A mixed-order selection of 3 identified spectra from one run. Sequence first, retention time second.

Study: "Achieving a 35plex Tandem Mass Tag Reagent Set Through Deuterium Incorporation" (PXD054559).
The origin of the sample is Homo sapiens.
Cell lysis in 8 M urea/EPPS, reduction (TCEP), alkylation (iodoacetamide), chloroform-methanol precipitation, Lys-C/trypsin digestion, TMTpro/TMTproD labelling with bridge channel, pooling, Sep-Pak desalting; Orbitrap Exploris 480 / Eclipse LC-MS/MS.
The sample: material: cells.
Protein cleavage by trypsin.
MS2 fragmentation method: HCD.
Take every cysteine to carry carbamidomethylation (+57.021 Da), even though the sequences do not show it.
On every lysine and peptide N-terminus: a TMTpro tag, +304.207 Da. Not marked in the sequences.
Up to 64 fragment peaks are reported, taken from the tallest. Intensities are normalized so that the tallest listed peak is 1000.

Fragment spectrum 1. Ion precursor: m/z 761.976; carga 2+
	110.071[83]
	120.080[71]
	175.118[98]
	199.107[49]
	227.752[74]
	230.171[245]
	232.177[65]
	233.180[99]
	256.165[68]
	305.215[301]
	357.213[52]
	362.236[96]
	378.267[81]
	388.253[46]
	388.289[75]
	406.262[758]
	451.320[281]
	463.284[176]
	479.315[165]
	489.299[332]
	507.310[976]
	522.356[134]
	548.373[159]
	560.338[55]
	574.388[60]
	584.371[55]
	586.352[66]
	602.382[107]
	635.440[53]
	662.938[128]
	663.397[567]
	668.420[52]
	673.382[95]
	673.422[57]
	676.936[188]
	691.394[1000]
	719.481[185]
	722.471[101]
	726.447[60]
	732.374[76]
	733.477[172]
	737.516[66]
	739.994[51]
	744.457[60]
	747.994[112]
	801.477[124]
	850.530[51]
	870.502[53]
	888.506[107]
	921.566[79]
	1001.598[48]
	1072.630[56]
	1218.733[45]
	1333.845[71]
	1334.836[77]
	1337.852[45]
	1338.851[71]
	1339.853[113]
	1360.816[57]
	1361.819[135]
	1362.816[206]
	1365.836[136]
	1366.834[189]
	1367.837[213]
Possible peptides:
1. PSLAQSIAK, high, 99%
Interpreted peaks:
mz,ion
305.22,whole tag
451.32,y1+
489.30,b2+
522.36,y2+
574.39,a3+
584.37,b3-H2O+
602.38,b3+
635.44,y3+
673.42,b4+
722.47,y4+
801.48,b5+
850.53,y5+
870.50,b6-H2O+
888.51,b6+
921.57,y6+
1001.60,b7+
1072.63,b8+
Elution time: 47.6 minutes

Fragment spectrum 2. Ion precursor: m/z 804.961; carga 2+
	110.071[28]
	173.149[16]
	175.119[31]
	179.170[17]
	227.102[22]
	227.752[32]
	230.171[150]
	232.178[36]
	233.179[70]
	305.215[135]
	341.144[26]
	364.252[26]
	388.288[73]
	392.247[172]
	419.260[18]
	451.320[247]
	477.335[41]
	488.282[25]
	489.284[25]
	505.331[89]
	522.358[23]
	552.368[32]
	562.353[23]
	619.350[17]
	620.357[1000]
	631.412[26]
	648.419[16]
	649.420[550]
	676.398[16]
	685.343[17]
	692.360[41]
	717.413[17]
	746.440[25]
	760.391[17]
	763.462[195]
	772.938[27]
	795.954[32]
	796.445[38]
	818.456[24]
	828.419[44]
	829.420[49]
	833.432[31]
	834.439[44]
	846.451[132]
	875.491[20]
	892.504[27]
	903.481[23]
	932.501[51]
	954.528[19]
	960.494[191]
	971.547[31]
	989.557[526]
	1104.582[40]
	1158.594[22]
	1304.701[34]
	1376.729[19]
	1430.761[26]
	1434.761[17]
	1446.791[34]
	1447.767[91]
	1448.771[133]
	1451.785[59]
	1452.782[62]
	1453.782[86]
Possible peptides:
1. SLDPENPTK, high, 99%
Interpreted peaks:
mz,ion
227.10,internal-PE
305.22,whole tag
341.14,internal-PEN
364.25,a1+
392.25,b1+
451.32,y1+
477.34,a2+
505.33,b2+
552.37,y2+
620.36,b3+
631.41,y3-H2O+
649.42,y3+
717.41,b4+
746.44,y4-NH3+
763.46,y4+
795.95,parent-H2O++
796.45,parent-NH3++
818.46,a5+
846.45,b5+
892.50,y5+
932.50,a6+
960.49,b6+
971.55,y6-H2O+
989.56,y6+
1104.58,y7+
1158.59,b8+
Elution time: 30.4 minutes

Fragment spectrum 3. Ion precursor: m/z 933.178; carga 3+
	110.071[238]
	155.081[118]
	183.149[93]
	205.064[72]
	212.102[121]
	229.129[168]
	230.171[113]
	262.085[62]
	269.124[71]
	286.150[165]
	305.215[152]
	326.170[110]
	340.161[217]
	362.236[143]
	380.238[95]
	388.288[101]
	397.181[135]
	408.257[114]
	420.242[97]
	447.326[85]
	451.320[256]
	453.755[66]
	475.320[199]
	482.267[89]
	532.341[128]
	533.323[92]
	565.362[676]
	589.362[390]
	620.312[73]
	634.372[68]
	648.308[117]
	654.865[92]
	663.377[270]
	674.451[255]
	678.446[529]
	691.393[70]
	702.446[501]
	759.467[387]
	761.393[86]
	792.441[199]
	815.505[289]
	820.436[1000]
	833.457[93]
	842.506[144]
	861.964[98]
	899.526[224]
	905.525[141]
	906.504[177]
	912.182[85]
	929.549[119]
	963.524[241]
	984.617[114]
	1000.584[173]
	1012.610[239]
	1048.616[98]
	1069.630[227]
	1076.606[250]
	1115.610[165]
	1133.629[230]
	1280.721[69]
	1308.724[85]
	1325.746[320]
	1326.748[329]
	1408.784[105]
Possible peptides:
1. GLGGIGM[Oxidation]GLGPGGQPIDANHLNK, high, 99%
Interpreted peaks:
mz,ion
110.07,H immonium
155.08,internal-GP
205.06,internal-GM[Oxidation]
212.10,internal-GPG
262.09,internal-GM[Oxidation]G
269.12,internal-GPGG
305.22,whole tag
326.17,internal-PID
340.16,internal-PGGQ
362.24,b1+
408.26,y4++
447.33,a2+
451.32,y1+
475.32,b2+
532.34,b3+
565.36,y2+
589.36,b4+
648.31,internal-PIDANH
654.87,y9-NH3++
663.38,y9++
674.45,a5+
678.45,y3+
702.45,b5+
759.47,b6+
815.51,y4+
842.51,b7-CH4SO+
899.53,b8-CH4SO+
906.50,b7+
929.55,y5+
963.52,b8+
1000.58,y6+
1012.61,b9-CH4SO+
1048.62,a9+
1069.63,b10-CH4SO+
1076.61,b9+
1115.61,y7+
1133.63,b10+
1280.72,b13-CH4SO+
1308.72,y9-NH3+
1325.75,y9+
1326.75,y9+ isotope
1408.78,b14-CH4SO+
Elution time: 60.1 minutes